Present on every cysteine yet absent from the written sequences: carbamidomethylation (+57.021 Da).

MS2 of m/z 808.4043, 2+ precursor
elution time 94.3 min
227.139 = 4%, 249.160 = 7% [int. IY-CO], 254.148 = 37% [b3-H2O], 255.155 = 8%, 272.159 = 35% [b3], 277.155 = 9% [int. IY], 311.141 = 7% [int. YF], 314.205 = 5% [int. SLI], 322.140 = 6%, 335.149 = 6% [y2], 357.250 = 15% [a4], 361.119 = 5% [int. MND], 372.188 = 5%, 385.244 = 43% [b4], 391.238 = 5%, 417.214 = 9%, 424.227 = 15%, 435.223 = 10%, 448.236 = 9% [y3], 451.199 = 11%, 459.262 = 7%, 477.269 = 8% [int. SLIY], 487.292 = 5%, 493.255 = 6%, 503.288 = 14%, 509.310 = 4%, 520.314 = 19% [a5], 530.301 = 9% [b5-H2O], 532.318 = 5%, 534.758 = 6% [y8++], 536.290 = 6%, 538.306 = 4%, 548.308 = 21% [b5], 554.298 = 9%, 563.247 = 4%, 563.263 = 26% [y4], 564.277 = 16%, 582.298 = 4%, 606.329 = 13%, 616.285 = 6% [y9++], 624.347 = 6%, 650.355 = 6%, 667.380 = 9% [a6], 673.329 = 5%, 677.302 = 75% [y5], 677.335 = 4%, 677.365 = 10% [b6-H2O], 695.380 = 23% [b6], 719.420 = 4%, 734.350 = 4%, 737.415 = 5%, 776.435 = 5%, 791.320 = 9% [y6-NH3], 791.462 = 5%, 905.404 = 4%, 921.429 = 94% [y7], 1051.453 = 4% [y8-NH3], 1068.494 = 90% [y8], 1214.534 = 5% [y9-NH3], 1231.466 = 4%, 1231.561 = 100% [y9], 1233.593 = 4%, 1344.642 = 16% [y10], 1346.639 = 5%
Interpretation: ASLIYFIMNDLCR
Certainty: 0.99
Mods: only the fixed ones | Formula: C72H114N18O20S2 | Calculated mass: 1614.7898 Da | Error: +2.6 ppm | Bonds covered: 8 of 12 | Stretches of unproven order: A1-L3, I7-M8, C12-R13

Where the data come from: Taxonomy: Adineta vaga. Conditions of this sample: material: whole animal soluble protein extract. Proteolytic enzyme: trypsin. Acquired on timsTOF Pro.